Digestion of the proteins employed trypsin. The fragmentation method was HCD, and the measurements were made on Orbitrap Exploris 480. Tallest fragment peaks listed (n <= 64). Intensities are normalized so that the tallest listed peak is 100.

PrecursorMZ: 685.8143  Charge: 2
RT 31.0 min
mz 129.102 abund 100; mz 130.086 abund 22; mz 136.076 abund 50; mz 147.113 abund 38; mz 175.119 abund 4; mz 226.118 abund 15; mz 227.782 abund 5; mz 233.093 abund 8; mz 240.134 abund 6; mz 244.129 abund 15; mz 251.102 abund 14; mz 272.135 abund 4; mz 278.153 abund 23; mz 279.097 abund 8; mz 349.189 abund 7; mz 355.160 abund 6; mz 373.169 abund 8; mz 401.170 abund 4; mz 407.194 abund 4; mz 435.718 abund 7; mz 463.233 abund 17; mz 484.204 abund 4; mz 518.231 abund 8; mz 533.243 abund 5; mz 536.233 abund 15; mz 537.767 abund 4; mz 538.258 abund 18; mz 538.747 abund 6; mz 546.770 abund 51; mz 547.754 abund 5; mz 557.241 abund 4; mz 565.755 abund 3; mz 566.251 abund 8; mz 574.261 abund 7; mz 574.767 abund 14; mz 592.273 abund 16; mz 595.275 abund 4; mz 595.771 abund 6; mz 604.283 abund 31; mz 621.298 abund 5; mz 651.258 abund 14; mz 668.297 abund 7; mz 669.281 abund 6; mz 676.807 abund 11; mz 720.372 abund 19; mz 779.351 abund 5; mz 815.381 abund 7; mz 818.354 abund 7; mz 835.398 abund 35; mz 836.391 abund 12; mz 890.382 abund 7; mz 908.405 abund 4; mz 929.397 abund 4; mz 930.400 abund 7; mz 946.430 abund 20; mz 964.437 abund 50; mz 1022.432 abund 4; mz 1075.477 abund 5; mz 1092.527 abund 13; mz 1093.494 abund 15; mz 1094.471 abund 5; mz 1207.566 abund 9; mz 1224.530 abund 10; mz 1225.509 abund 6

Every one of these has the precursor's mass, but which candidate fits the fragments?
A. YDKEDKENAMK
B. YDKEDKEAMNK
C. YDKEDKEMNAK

It is A, YDKEDKENAMK.

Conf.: near certain
Explained peaks: 147.113 -> y1, 278.153 -> y2, 349.189 -> y3, 463.233 -> y4, 592.273 -> y5, 720.372 -> y6, 835.398 -> y7, 964.437 -> y8, 1092.527 -> y9, 546.770 -> y9^2, 1207.566 -> y10, 604.283 -> y10^2, 279.097 -> b2, 407.194 -> b3, 536.233 -> b4, 651.258 -> b5, 779.351 -> b6, 908.405 -> b7, 1022.432 -> b8, 1093.494 -> b9, 1224.530 -> b10, 129.102 -> y1-H2O, 130.086 -> y1-NH3, 574.261 -> y5-H2O, 946.430 -> y8-H2O, 537.767 -> y9-H2O^2, 538.258 -> y9-NH3^2, 595.275 -> y10-H2O^2, 595.771 -> y10-NH3^2, 518.231 -> b4-H2O, 890.382 -> b7-H2O, 1075.477 -> b9-H2O, 251.102 -> a2, 676.807 -> precursor-H2O^2, 244.129 -> DK internal, 355.160 -> DKE-H2O internal, 373.169 -> DKE internal, 136.076 -> Imm-Y